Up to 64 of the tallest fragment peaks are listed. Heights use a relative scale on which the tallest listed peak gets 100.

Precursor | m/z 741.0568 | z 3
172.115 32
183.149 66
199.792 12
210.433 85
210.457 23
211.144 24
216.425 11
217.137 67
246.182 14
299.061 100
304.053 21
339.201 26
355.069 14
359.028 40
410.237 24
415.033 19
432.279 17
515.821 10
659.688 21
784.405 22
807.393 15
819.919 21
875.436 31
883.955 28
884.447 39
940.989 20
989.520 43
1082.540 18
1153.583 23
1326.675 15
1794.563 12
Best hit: MLPLQALETAAFKEMDSVVK (highly likely)
PTMs: none | Error: -2.2 ppm | Bonds covered: 8 of 19 | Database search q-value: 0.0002 | Organism: Toxoplasma gondii | Residues the ladder does not order: M1-L4, L7-A10, F12-K13, E14-D16, S17-V18, V19-K20
Assigned peaks: y2 (246.182) | y4 (432.279) | y7 (807.393) | y9 (1082.540) | y10 (1153.583) | y14(2+) (784.405) | y15(2+) (819.919) | y16(2+) (883.955) | y16-NH3(2+) (875.436) | a2 (217.137) | int. PLQ (339.201) | int. PLQA (410.237)

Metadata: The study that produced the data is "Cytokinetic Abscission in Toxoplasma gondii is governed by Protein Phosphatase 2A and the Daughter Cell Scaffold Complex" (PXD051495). Sample organism: Toxoplasma gondii. Parasite lysates immunoprecipitated with anti-Ty or anti-myc on protein A beads; iST kit (IP) or urea/trypsin in-solution digestion (input); nanoLC C18 90 min gradient, Q Exactive HF, data-dependent HCD. Enzyme: trypsin. The instrument in this experiment was Q Exactive HF.